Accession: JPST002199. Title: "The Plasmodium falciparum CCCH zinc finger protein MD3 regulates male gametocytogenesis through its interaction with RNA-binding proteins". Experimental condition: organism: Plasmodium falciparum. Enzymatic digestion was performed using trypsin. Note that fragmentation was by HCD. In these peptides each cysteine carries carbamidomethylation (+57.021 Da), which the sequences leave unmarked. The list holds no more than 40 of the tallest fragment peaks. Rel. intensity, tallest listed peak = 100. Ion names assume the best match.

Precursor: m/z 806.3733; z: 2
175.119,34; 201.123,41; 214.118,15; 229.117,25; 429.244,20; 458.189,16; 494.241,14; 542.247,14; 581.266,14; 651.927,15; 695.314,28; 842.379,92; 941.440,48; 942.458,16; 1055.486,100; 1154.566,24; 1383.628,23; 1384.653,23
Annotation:
ion	m/z
y1 +R	175.119
y4 +GFD	494.241
y5 +S	581.266
y6 +N	695.314
y7 +F	842.379
y8 +V	941.440
y9 +N	1055.486
y10 +V	1154.566
y12 +DN	1383.628
b2 +VE	229.117
b4 +DN	458.189
a2	201.123
int(NV)	214.118
y8 13C	942.458
y12 13C	1384.653
Match: VEDNVNVFNSGFDR (confidence 99%)
Modifications: none
Chemical formula: C69H102N20O25
Precursor error: -0.3 ppm
Matched intensity: 91%
Bond coverage: 9 of 13
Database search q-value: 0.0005
Observed mass: 1610.732 Da